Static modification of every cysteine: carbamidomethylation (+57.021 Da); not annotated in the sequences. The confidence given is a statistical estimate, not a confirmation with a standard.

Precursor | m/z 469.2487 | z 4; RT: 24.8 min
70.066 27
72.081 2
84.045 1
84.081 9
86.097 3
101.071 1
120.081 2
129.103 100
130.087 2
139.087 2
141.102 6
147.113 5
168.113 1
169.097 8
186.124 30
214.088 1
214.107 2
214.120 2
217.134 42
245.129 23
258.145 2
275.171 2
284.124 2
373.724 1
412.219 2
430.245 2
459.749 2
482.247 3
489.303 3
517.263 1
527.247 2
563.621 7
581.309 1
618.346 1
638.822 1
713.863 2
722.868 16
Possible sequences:
* GKPFPADKDGDKETLQK - 99%
Elemental formula: C82H132N22O28; Precursor error: +4.0 ppm; Cleavages seen: 11 of 16; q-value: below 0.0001; Taxon: Cryptococcus neoformans
Peak identities:
70.066 27 P immonium
72.081 2 ?
84.045 1 E-H2O immonium
84.081 9 K-NH3 immonium
86.097 3 L/I immonium
101.071 1 Q immonium
120.081 2 F immonium
129.103 100 y1-H2O
130.087 2 y1-NH3
139.087 2 ?
141.102 6 ?
147.113 5 y1
168.113 1 b2-H2O
169.097 8 b2-NH3
186.124 30 b2
214.088 1 ?
214.107 2 ?
214.120 2 ?
217.134 42 ?
245.129 23 ?
258.145 2 y2-NH3
275.171 2 y2
284.124 2 PAD internal
373.724 1 y6(2+)
412.219 2 PADK internal
430.245 2 b4
459.749 2 y8(2+)
482.247 3 y13(3+)
489.303 3 y4
517.263 1 y9(2+)
527.247 2 PADKD internal
563.621 7 y15(3+)
581.309 1 y10(2+)
618.346 1 y5
638.822 1 y11(2+)
713.863 2 y13-H2O(2+)
722.868 16 y13(2+)

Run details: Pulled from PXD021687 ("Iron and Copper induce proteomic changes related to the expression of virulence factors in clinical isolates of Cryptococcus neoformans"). Sample species: Cryptococcus neoformans VNI. enzyme=trypsin. The peptides were measured on Q Exactive HF.